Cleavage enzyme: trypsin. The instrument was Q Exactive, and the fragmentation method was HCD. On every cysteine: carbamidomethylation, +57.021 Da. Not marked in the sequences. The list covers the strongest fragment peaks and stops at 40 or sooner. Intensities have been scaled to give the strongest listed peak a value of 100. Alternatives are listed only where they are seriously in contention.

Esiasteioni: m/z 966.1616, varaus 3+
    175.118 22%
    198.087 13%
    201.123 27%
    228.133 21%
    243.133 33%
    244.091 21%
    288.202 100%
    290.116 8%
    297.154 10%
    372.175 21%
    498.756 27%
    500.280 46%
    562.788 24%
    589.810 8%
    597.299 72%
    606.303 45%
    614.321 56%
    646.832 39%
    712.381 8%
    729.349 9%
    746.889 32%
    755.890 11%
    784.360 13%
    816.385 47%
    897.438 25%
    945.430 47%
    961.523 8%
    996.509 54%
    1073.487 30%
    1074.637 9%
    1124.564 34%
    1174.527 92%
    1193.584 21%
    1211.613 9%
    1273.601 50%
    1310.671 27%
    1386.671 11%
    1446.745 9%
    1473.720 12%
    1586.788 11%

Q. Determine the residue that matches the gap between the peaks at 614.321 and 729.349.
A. Observed difference: 115.028. Matching residue: aspartate (D). Residue mass: 115.027.

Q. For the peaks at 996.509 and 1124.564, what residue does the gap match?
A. The gap is 128.055, which matches glutamine (Q), residue mass 128.059.

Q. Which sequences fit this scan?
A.
1. RPADTQDLVQSVLSLVTQESDNPDLR, 0.99

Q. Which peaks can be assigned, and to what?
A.
- y1 +R, 175.118
- y2 +L, 288.202
- y4 +PD, 500.280
- y5 +N, 614.321
- y6 +D, 729.349
- y7 +S, 816.385
- y8 +E, 945.430
- y9 +Q, 1073.487
- y10 +T, 1174.527
- y11 +V, 1273.601
- y12 +L, 1386.671
- y13 +S, 1473.720
- y14 +L, 1586.788
- b7, 784.360
- b8 +L, 897.438
- b9 +V, 996.509
- b9 2+, 498.756
- b10 +Q, 1124.564
- b10 2+, 562.788
- b11 +S, 1211.613
- b11 2+, 606.303
- b12 +V, 1310.671
- b13 2+ +L, 712.381
- b14 2+ +S, 755.890
- y5-NH3, 597.299
- b11-H2O, 1193.584
- b12-H2O 2+, 646.832
- b14-H2O 2+, 746.889
- int. LS, 201.123
- int. VQ, 228.133
- int. QD, 244.091

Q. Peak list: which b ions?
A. b7, b8, b9, b10, b11, b12, b13 and b14.

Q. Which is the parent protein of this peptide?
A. AP complex subunit beta (TRIADDRAFT_57237, B3RYW3, Trichoplax adhaerens), residues 492 to 517.

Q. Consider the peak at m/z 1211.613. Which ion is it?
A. That's b11 at m/z 1211.613, in other words the first 11 residues (RPADTQDLVQS), charge 1+.